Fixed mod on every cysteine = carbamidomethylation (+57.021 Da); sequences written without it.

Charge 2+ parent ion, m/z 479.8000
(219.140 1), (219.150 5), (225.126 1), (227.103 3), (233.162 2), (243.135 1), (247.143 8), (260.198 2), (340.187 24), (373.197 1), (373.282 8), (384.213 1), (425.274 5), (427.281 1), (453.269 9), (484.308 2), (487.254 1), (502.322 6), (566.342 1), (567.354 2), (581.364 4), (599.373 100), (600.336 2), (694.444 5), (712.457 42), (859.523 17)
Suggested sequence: VFIPELLK
Certainty: probable, 95%
Formula: C48H79N9O11 | Precursor error: -4.6 ppm | Intensity explained: 93% | Cleavages seen: 6 of 7 | Source protein: Glycosyl transferase family 8 (Amuc_0753, B2UQ54) | Protein positions: 97-104 | Residues the ladder does not order: L7-K8
Annotated peaks: a2 219.150; int. PE 227.103; int. EL 243.135; b2 247.143; y2 260.198; int. IPE 340.187; y3 373.282; int. IPEL 453.269; y4-H2O 484.308; int. FIPE 487.254; y4 502.322; y5-H2O 581.364; y5 599.373; y6-H2O 694.444; y6 712.457; y7 859.523

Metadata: Species: Akkermansia muciniphila ATCC BAA-835. Sample conditions: strain: ATCC BAA-835; treatment: monoculture; medium: BHI base medium; material: cell pellet; time: 24 h. Proteins were cut into peptides with trypsin. Note that the instrument was timsTOF Pro.